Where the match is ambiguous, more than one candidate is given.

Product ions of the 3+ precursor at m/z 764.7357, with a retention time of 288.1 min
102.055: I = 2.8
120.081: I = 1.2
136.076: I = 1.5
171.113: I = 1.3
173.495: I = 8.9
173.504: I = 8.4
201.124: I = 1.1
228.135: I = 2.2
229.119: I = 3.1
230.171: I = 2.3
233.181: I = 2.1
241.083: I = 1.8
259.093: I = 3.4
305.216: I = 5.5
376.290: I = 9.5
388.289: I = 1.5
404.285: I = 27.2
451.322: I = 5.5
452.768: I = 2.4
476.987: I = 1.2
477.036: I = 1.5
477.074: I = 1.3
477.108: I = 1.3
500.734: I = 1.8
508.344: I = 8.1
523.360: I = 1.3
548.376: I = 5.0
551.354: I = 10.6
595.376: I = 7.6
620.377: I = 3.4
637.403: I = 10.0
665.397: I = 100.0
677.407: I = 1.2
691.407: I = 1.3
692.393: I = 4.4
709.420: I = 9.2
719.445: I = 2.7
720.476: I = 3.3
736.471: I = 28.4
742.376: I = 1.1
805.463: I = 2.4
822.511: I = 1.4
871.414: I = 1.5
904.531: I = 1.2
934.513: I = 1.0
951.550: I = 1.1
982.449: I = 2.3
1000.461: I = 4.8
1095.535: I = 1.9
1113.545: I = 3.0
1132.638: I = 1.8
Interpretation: VAGTGEGGLEELVEELNSGK(tmtpro) [99%]
Modifications: a TMTpro tag on K20; Elemental formula: C91[13C]7H163N23[15N]2O37; Error: +1.5 ppm; Explained intensity: 21%; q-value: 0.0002; Taxon: Mus musculus; Observed mass: 2291.185 Da; Residues the ladder does not order: V1-A2, T4-L9, V13-E14
Assignments:
m/z 102.055: imm(E)
m/z 171.113: b2
m/z 228.135: b3
m/z 305.216: cleaved tag
m/z 451.322: y1
m/z 508.344: y2
m/z 595.376: y3
m/z 691.407: y4-H2O
m/z 692.393: y4-NH3
m/z 709.420: y4
m/z 742.376: b9
m/z 822.511: y5
m/z 871.414: b10
m/z 934.513: y6-NH3
m/z 951.550: y6
m/z 982.449: b11-H2O
m/z 1000.461: b11
m/z 1095.535: b12-H2O
m/z 1113.545: b12

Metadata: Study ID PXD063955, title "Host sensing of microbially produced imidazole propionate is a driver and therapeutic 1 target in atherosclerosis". The sample was obtained from Mus musculus. The proteins were cleaved with trypsin. Mass spectrometer Orbitrap Fusion, fragmentation HCD.